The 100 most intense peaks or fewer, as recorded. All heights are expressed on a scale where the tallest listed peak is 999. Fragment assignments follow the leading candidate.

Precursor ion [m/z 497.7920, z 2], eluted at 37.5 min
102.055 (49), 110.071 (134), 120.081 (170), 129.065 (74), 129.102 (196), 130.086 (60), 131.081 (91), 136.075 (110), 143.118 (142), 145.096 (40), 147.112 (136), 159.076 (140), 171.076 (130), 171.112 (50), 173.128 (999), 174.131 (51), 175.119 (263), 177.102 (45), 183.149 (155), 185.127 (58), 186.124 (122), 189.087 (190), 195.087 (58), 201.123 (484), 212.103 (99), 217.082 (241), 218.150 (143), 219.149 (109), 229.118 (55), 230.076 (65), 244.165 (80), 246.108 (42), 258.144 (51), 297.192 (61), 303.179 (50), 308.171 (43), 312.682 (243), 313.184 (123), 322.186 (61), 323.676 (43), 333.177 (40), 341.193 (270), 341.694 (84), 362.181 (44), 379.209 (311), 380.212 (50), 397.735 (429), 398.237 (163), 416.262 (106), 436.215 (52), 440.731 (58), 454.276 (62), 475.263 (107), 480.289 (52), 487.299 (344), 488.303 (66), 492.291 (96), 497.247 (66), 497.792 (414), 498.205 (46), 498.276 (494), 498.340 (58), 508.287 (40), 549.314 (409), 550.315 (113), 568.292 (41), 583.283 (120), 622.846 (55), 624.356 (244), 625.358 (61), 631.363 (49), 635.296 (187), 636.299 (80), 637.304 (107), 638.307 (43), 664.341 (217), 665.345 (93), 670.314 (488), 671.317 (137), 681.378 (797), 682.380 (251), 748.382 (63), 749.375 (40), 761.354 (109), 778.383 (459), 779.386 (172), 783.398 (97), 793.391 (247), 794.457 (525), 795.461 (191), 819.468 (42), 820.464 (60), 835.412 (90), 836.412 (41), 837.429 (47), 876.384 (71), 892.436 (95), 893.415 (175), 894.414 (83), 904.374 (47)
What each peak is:
  175.119 y1
  303.179 y2
  568.292 y4
  681.378 y5
  341.193 y5^2+
  794.457 y6
  397.735 y6^2+
  454.276 y7^2+
  201.123 b2
  820.464 b7
  173.128 a2
  497.792 parent^2+
  379.209 int. IQH
  492.291 int. LIQH
  110.071 imm(H)
  174.131 a2 iso1
  341.694 y5^2+ iso1
  380.212 int. IQH iso1
  398.237 y6^2+ iso1
  682.380 y5 iso1
  795.461 y6 iso1
Match: SLLIQHQR
Certainty: 0.98
Other candidates: none
Precursor mass error: -2.5 ppm; Share of listed intensity explained: 38%; Cleavages seen: 6 of 7; Species: Homo sapiens; Precursor neutral mass: 993.569 Da; Stretches of unproven order: Q5-H6
Probable second peptide in the scan: TGSIC[+57.0215]WAAK/2 at m/z 497.24, with y1 147.112, b2 159.076, y2 218.150, b3 246.108, y4 475.263, y5 635.296, y6 748.382, y7 835.412, y8 892.436

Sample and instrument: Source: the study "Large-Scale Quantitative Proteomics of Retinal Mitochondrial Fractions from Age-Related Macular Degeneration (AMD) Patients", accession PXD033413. Source species: Homo sapiens. The sample: material: retinal pigment epithelium, organelle-enriched fraction; clinical group: no AMD (Minnesota Grading System stage 1). Digestion of the proteins employed trypsin. Acquisition instrument: Orbitrap Fusion Lumos.